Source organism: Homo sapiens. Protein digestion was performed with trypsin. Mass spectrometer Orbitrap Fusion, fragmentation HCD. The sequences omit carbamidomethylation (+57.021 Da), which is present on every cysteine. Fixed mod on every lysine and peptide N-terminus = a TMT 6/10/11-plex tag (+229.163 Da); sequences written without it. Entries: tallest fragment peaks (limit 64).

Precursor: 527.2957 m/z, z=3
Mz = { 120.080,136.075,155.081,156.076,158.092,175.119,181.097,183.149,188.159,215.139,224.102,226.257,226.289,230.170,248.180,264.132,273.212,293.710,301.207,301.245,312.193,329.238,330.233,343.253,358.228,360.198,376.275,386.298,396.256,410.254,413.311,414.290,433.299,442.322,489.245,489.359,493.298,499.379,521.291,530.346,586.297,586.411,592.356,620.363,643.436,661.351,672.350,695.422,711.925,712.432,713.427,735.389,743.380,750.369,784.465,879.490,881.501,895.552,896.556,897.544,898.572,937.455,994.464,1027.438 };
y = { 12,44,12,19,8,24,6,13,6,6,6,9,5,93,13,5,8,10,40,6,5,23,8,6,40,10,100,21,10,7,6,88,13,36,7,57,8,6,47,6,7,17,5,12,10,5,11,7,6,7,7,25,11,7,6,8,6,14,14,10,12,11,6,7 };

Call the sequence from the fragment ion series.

With a charge of 3+, the precursor at m/z 527.2957 amounts to 1578.865 Da as a neutral molecule.

In the y series, reading runs from the C-terminus and begins at water plus a proton (19.018):
y1 376.275: +357.257 = K(+229.16)
y2 489.359: +113.084 = L/I
y3 586.411: +97.052 = P
y4 643.436: +57.025 = G
From the end of the y ladder to the whole peptide (MH+): 936.44 = an unresolved gap

b series, N-terminal residue first, counted from a proton (1.007):
b1 358.228: +357.221 = Q with the terminal +229.16
b2 521.291: +163.063 = Y
b3 620.363: +99.072 = V
b4 735.389: +115.026 = D
b 994.464: +259.075 = an unresolved gap
Subtracting water and the last b ion from MH+: 567.40 = an unresolved gap

Joining the ladders at b 735.389 and y 643.436: 202.05 = perhaps D + S (order unknown)

These steps get as far as QYVD[202.05]GPLK, leaving the gaps open. I and L are not distinguished.

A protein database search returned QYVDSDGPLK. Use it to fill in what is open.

Gap 202.05 -> SD (202.059)
Peptide mass: 1578.866 Da (calculated).

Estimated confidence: 0.99
Explained peaks: imm Y (136.075), cleaved tag (230.170), y3(2+) (293.710), a1 (330.233), b1 (358.228), y1 (376.275), y2 (489.359), a2 (493.298), b2 (521.291), y3 (586.411), b3 (620.363), y4 (643.436), b4 (735.389), b7 (994.464)